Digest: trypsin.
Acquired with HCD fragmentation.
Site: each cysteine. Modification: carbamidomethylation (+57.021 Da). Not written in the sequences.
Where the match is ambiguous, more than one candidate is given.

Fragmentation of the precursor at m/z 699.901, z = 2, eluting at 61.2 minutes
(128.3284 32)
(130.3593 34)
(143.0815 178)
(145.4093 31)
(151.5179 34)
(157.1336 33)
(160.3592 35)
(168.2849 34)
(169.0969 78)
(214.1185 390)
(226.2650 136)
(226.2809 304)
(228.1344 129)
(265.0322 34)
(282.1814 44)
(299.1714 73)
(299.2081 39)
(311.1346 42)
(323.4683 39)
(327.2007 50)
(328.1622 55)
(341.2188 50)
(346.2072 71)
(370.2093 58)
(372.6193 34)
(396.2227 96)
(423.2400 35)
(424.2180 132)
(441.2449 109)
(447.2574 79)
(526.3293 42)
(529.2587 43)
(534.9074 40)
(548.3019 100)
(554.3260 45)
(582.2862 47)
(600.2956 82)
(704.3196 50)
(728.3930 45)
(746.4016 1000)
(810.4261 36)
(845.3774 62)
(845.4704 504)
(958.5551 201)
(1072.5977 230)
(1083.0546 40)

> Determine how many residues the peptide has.
The peptide is 15 residues long.

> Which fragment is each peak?
346.21: y4
447.26: y5
548.30: y6
746.40: y8
845.47: y9
423.24: y9^2
958.56: y10
1072.60: y11
143.08: b2
214.12: b3
327.20: b4
441.24: b5
554.33: b6
728.39: y8-H2O
424.22: b5-NH3
299.21: a4
228.13: internal LN
299.17: internal ALN
341.22: internal LNI
370.21: internal AALN
529.26: internal PTTTGA

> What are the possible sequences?
AAALNIVPTTTGAAK (confidence 99%)